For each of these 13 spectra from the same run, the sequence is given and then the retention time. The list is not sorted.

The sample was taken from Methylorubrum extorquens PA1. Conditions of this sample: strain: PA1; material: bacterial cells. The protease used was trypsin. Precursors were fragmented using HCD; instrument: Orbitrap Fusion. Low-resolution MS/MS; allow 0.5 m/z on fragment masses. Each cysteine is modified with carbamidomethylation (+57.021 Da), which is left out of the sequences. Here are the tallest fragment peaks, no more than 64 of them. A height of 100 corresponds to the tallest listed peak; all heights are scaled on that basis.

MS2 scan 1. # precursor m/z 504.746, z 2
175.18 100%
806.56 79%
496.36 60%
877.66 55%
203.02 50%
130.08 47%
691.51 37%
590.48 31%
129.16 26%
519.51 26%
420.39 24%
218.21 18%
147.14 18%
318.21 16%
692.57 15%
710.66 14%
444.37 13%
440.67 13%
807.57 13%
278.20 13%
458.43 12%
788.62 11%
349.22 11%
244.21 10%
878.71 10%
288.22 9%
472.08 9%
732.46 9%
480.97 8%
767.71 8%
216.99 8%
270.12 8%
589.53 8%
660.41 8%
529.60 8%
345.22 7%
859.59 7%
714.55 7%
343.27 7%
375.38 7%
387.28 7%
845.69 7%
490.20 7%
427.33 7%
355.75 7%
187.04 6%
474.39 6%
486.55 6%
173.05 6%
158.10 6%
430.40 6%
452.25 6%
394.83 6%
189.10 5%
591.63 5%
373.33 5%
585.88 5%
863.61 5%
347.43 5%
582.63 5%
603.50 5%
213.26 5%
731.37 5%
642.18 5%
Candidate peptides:
* MADTAVAMAK - 99%
Annotated peaks: 129.16 (y1-18), 147.14 (y1), 175.18 (a2), 203.02 (b2), 218.21 (y2), 318.21 (b3), 349.22 (y3), 420.39 (y4), 490.20 (b5), 519.51 (y5), 589.53 (b6), 590.48 (y6), 591.63 (y6 isotope), 660.41 (b7), 691.51 (y7), 692.57 (y7 isotope), 788.62 (y8-18), 806.56 (y8), 807.57 (y8 isotope), 859.59 (y9-18), 877.66 (y9), 878.71 (y9 isotope)
Retention time: 31.0 min

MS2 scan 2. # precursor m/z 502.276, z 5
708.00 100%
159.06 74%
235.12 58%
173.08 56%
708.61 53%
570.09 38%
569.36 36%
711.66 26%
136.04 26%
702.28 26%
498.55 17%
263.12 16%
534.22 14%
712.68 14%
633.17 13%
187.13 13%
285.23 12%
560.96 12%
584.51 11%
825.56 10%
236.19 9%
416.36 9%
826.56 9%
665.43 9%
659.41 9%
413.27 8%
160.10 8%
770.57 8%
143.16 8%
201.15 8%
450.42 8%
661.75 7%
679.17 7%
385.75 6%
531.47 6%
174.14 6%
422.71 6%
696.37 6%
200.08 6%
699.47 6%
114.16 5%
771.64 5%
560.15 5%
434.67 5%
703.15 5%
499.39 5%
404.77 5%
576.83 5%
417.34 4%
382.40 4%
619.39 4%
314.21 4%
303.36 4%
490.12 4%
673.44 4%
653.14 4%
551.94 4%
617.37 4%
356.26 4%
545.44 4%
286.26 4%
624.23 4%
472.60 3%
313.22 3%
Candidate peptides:
* SVSLSGRPTAETGPPKATPQEIRK - 98%
Annotated peaks: 159.06 (a2), 187.13 (b2), 285.23 (y2-18), 303.36 (y2), 416.36 (y3), 531.47 (b6), 545.44 (y4), 584.51 (y10^2+), 633.17 (y11^2+), 659.41 (a7), 673.44 (y5), 708.00 (y20^3+), 770.57 (y6), 771.64 (y6 isotope)
Retention time: 30.0 min

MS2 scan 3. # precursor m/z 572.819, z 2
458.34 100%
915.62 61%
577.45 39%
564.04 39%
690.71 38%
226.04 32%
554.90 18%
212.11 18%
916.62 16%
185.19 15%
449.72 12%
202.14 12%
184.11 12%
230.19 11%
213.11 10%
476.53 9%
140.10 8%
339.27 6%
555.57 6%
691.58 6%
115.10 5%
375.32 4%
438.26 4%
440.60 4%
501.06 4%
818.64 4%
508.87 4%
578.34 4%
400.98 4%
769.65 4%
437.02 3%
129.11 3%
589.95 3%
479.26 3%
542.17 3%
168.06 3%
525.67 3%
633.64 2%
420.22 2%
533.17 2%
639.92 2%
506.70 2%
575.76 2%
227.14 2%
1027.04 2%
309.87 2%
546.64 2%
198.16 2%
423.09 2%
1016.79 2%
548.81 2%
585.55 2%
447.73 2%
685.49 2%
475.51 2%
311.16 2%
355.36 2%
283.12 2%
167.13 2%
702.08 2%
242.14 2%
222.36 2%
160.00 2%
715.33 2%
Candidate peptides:
* QTPQITTSLR - 99%
Annotated peaks: 202.14 (a2), 212.11 (b2-18), 230.19 (b2), 375.32 (y3), 438.26 (b4-17), 458.34 (y8^2+ or y4-18), 476.53 (y4), 508.87 (y9^2+), 564.04 (precursor-18^2+), 577.45 (y5), 578.34 (y5 isotope), 690.71 (y6), 691.58 (y6 isotope), 818.64 (y7), 915.62 (y8), 916.62 (y8 isotope), 1016.79 (y9)
Retention time: 39.8 min

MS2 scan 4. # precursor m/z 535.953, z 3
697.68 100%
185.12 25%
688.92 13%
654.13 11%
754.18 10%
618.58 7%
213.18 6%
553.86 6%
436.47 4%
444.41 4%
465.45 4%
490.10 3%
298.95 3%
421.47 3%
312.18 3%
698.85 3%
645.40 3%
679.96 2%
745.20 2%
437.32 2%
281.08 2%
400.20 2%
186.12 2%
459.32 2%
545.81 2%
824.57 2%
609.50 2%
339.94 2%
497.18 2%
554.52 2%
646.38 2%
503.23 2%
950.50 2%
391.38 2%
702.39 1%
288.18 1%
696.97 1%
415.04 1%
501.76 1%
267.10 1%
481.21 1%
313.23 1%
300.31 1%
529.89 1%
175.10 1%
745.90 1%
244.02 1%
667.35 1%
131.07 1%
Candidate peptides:
* VISAEQHPNADRLR - 99%
Annotated peaks: 185.12 (a2), 213.18 (b2), 421.47 (y7^2+), 436.47 (y11^3+), 444.41 (y3), 465.45 (y12^3+), 490.10 (y8^2+), 553.86 (y9^2+), 618.58 (y10^2+), 654.13 (y11^2+), 697.68 (y12^2+), 754.18 (y13^2+)
Retention time: 20.7 min

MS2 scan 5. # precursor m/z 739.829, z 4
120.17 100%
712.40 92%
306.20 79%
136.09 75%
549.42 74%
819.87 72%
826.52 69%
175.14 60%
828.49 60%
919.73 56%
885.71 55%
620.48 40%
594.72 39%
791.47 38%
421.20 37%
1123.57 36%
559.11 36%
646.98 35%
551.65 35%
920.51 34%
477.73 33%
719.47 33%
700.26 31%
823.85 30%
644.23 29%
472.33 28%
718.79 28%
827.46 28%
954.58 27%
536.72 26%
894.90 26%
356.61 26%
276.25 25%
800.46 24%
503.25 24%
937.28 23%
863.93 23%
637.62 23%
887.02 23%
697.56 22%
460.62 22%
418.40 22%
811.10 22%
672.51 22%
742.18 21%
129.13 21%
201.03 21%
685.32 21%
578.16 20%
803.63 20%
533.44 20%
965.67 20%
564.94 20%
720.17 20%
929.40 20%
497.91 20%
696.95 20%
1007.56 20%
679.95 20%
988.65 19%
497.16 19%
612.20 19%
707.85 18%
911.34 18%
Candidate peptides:
* LKDDAKEVTAGYECGMSFQNYQDMR - 99%
Annotated peaks: 120.17 (imm(F)), 136.09 (imm(Y)), 175.14 (y1), 306.20 (y2), 421.20 (y3), 472.33 (b4), 477.73 (y7^2+), 549.42 (y4), 564.94 (b11^2+), 637.62 (b12-18^2+), 712.40 (y5), 800.46 (b7), 803.63 (b21^3+), 819.87 (b15^2+), 826.52 (y6), 827.46 (y6 isotope), 954.58 (y7)
Retention time: 57.6 min

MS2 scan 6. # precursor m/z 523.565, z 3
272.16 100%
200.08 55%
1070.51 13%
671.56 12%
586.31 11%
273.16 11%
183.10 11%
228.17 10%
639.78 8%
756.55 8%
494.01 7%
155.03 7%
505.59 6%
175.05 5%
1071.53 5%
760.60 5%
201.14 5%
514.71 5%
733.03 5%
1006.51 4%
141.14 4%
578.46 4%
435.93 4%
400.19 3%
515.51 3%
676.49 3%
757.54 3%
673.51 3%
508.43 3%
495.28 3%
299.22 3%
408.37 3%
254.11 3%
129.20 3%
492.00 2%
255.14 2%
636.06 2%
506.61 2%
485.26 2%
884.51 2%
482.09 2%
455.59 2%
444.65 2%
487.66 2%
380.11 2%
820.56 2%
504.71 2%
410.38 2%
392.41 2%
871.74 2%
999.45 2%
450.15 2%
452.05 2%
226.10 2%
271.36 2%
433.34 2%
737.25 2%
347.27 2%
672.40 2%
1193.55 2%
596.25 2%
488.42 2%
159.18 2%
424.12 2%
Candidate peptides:
* NIADM[Oxidation]HDPSQGDPR - 99%
Annotated peaks: 175.05 (y1), 200.08 (a2), 228.17 (b2), 272.16 (y2), 299.22 (b3), 504.71 (y9^2+), 578.46 (y10^2+), 636.06 (y11^2+), 671.56 (y12^2+), 756.55 (y7), 757.54 (y7 isotope)
Retention time: 19.4 min

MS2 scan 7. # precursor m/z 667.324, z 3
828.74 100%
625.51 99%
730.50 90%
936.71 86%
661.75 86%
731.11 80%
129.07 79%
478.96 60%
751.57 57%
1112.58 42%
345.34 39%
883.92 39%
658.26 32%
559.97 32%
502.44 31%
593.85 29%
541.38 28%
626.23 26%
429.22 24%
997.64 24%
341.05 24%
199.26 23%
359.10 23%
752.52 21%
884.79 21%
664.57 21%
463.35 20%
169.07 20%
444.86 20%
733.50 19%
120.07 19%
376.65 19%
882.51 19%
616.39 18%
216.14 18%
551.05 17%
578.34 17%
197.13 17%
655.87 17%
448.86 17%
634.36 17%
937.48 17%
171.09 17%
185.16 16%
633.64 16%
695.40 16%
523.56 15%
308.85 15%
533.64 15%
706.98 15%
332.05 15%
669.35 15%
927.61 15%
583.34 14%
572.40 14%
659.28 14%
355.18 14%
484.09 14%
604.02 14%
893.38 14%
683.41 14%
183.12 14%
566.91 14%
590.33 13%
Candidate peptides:
* KSEPVPLHDDMSAAEAFR - 99%
Annotated peaks: 120.07 (imm(F)), 199.26 (b2-17), 216.14 (b2), 345.34 (b3), 444.86 (b8^2+), 502.44 (b9^2+), 541.38 (b5), 551.05 (b10-18^2+), 559.97 (b10^2+), 616.39 (b11-18^2+ or y11-18^2+), 625.51 (y11^2+ or b11^2+), 661.75 (precursor-18^3+), 664.57 (y6), 730.50 (y13^2+), 733.50 (y7-18 or b7-18), 751.57 (b7 or y7), 828.74 (y15^2+), 882.51 (y8), 893.38 (y16^2+), 936.71 (y17^2+), 997.64 (y9), 1112.58 (y10)
Retention time: 48.8 min

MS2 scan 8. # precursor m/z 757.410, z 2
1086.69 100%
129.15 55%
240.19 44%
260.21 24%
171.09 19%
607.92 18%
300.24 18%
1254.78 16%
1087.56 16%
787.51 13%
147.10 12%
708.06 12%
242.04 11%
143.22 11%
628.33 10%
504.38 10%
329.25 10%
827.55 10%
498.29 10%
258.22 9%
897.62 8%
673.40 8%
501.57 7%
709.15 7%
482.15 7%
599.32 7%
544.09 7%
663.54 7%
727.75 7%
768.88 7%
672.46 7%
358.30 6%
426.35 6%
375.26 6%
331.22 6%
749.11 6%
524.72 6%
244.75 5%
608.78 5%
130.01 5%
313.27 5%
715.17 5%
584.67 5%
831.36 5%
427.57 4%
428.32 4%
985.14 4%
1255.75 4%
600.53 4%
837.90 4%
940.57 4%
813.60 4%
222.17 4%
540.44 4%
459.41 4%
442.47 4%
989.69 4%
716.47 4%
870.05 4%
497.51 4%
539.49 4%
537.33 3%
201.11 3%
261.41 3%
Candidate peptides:
* VAEKPSDAVIEDIK - 99%
Annotated peaks: 129.15 (y1-18), 143.22 (a2), 147.10 (y1), 171.09 (b2), 260.21 (y2), 300.24 (b3), 358.30 (y3-17), 375.26 (y3), 428.32 (b4), 504.38 (y4), 544.09 (y10^2+), 607.92 (y11^2+), 672.46 (y12^2+), 708.06 (y13^2+), 716.47 (y6), 787.51 (y7), 897.62 (b9), 989.69 (y9), 1086.69 (y10), 1087.56 (y10 isotope), 1254.78 (b12), 1255.75 (b12 isotope)
Retention time: 42.4 min

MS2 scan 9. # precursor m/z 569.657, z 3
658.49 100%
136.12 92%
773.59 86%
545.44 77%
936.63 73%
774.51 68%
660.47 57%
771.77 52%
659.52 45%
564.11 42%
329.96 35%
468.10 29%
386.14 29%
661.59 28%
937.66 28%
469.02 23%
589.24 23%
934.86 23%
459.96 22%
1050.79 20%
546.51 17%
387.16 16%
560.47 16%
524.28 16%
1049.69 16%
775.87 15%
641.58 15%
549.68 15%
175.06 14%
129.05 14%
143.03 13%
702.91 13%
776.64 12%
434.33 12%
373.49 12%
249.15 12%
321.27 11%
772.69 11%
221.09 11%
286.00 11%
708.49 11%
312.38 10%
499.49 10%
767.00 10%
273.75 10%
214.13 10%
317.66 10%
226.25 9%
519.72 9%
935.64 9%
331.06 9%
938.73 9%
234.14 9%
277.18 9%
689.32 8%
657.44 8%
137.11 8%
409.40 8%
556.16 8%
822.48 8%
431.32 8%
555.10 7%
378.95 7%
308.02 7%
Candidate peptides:
* TRTETALYILNQKR - 99%
Annotated peaks: 136.12 (imm(Y)), 329.96 (y5^2+), 431.32 (y3), 468.10 (y7^2+), 545.44 (y4), 546.51 (y4 isotope), 564.11 (precursor-18^3+), 658.49 (y5), 659.52 (y5 isotope), 660.47 (b6), 661.59 (b6 isotope), 702.91 (b12^2+), 767.00 (b13^2+), 771.77 (y6), 772.69 (y6 isotope), 773.59 (b7), 936.63 (b8), 937.66 (b8 isotope), 1049.69 (b9)
Retention time: 39.2 min

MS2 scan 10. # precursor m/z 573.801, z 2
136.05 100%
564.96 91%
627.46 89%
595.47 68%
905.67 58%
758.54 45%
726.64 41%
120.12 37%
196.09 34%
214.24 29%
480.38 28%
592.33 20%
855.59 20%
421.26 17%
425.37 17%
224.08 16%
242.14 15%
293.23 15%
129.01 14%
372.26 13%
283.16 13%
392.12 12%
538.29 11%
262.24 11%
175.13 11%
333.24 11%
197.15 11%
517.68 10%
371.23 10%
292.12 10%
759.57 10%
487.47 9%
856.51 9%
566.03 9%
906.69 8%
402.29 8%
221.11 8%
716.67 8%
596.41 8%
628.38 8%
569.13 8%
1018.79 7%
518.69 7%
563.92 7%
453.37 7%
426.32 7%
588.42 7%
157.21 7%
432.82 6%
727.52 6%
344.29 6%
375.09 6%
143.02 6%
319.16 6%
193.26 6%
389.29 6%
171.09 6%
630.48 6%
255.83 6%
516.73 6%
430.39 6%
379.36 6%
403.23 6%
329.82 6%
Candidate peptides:
* QLFYGLYSR - 99%
Annotated peaks: 120.12 (imm(F)), 136.05 (imm(Y)), 157.21 (y1-18), 175.13 (y1), 214.24 (a2), 224.08 (b2-18), 242.14 (b2), 262.24 (y2), 371.23 (b3-18), 372.26 (b3-17), 389.29 (b3), 425.37 (y3), 453.37 (y7^2+), 538.29 (y4), 564.96 (precursor-18^2+), 592.33 (b5-17), 595.47 (y5), 596.41 (y5 isotope), 758.54 (y6), 759.57 (y6 isotope), 905.67 (y7), 906.69 (y7 isotope), 1018.79 (y8)
Retention time: 65.8 min

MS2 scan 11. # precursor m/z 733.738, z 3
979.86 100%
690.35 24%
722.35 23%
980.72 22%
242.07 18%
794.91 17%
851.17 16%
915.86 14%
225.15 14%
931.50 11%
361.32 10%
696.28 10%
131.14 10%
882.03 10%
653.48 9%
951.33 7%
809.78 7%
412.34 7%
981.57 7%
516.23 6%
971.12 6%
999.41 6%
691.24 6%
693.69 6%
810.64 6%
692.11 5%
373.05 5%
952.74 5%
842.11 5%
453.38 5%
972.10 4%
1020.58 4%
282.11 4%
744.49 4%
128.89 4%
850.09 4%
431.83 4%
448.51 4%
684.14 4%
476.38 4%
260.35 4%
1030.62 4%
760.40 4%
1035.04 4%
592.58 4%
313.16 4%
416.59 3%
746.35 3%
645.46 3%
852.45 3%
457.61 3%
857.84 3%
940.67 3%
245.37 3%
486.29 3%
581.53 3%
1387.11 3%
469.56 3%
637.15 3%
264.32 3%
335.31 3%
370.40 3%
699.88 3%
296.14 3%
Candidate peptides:
* LQGAEIAMINKVPMRADTLK - 99%
Annotated peaks: 225.15 (b2-17), 242.07 (b2), 260.35 (y2), 282.11 (b3-17), 361.32 (y3), 370.40 (b4), 476.38 (y4), 637.15 (y11^2+), 653.48 (y18^3+), 693.69 (y12^2+), 696.28 (y19^3+), 794.91 (y14^2+), 851.17 (y15^2+), 915.86 (y16^2+), 931.50 (y8), 979.86 (y18^2+), 1030.62 (y9)
Retention time: 59.9 min

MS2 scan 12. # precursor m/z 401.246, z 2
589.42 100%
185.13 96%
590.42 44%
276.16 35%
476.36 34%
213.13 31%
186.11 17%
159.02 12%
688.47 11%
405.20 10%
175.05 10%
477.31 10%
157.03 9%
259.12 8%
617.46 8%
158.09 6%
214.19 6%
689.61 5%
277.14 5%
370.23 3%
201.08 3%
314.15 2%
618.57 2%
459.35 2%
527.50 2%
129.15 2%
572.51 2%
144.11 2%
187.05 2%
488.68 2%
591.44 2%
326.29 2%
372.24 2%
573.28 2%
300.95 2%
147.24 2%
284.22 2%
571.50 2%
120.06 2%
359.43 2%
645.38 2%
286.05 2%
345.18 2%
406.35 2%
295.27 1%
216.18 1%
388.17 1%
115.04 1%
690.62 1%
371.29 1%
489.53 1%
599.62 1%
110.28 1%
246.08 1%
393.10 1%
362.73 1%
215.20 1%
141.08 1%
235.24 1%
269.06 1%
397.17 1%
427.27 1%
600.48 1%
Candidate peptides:
* IVIAETR - 99%
Annotated peaks: 157.03 (y1-18), 175.05 (y1), 185.13 (a2), 213.13 (b2), 259.12 (y2-17), 276.16 (y2), 405.20 (y3), 406.35 (y3 isotope), 459.35 (y4-17), 476.36 (y4), 477.31 (y4 isotope), 589.42 (y5), 590.42 (y5 isotope), 688.47 (y6), 689.61 (y6 isotope)
Retention time: 28.0 min

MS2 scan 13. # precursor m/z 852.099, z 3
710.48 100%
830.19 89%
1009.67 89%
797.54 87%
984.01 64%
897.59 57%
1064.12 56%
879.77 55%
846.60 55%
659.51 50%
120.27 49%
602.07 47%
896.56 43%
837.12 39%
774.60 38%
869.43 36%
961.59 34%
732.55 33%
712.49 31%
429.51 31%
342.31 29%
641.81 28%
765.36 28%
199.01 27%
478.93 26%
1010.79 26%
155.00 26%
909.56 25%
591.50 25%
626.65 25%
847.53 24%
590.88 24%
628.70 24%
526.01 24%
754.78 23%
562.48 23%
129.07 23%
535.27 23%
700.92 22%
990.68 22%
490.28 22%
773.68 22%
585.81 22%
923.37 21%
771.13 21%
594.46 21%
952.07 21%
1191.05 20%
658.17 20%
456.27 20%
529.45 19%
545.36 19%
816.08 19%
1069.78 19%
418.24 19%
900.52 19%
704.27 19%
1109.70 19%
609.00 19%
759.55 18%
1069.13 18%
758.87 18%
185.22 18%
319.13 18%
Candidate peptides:
* AIRDLYNKDLDEVLVSGEDAYR - 99%
Annotated peaks: 185.22 (b2), 456.27 (b4), 545.36 (b9^2+), 602.07 (b10^2+), 659.51 (b11^2+), 710.48 (y6), 732.55 (b6), 773.68 (b13^2+), 797.54 (y7), 830.19 (b14^2+), 846.60 (b7), 847.53 (b7 isotope), 879.77 (b15^2+), 896.56 (y8), 923.37 (b16^2+), 1009.67 (y9), 1010.79 (y9 isotope), 1191.05 (b21^2+)
Retention time: 73.3 min